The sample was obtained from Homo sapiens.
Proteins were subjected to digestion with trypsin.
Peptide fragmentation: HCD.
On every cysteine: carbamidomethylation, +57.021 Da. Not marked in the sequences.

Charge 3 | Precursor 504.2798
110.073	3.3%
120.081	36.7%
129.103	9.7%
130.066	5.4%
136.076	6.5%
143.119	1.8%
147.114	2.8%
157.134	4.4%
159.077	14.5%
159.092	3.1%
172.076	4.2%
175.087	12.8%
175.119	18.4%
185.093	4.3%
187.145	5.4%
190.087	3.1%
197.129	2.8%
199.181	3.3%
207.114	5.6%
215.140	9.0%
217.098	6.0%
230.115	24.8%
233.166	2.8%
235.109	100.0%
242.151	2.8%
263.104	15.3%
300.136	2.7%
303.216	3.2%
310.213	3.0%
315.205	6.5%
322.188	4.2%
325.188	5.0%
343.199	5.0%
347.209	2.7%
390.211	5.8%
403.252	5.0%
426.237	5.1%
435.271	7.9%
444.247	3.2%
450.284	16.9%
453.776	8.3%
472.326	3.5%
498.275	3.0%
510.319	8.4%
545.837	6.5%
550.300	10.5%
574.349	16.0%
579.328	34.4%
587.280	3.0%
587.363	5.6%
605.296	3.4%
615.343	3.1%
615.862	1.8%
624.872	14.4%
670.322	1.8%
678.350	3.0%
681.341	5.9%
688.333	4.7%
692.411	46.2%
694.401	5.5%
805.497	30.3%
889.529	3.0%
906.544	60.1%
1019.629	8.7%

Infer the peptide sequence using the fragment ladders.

Precursor (3+) at m/z 504.2798: neutral mass 1509.818 Da.

Reading the y ions from the C-terminus, with water plus a proton (19.018) as the start:
y1 175.119: +156.101 = R
y2 303.216: +128.097 = K
y3 450.284: +147.068 = F
y4 579.328: +129.044 = E
y5 692.411: +113.083 = L/I
y6 805.497: +113.086 = L/I
y7 906.544: +101.047 = T
y8 1019.629: +113.085 = L/I
Beyond the last y ion, up to the whole peptide (MH+): 491.20 = a gap, left open

The b-ion series, read from the N-terminus, with a start of 1.007 (one proton):
b2 263.104: +262.097 = maybe D + F, or M + M; order not shown
b ion 605.296: +342.192 = maybe R + W; order not shown

Joining the ladders at b 263.104 and y 1019.629: 229.10 = maybe Q + T; order not shown

These steps get as far as [262.097][229.10]LTLLEFKR, leaving the gaps open. Leu and Ile weigh the same, so both are written L.

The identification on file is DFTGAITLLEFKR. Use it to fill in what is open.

Gap 262.097 -> DF (262.095)
Gap 229.10 -> TGA (229.106)
Calculated mass 1509.819 Da; observed 1509.818 Da.

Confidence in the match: 99%
Identified fragments: [(175.12, "y1"), (303.22, "y2"), (450.28, "y3"), (579.33, "y4"), (692.41, "y5"), (805.50, "y6"), (403.25, "y6++"), (906.54, "y7"), (453.78, "y7++"), (1019.63, "y8"), (510.32, "y8++"), (545.84, "y9++"), (574.35, "y10++"), (624.87, "y11++"), (263.10, "b2"), (605.30, "b6"), (615.86, "y11-H2O++"), (587.28, "b6-H2O"), (688.33, "b7-H2O"), (235.11, "a2"), (498.28, "precursor-H2O+++"), (159.08, "internal-TG"), (187.15, "internal-IT-CO"), (197.13, "internal-IT-H2O"), (215.14, "internal-IT"), (230.12, "internal-TGA"), (242.15, "internal-GAI"), (343.20, "internal-TGAI"), (120.08, "immonium F")]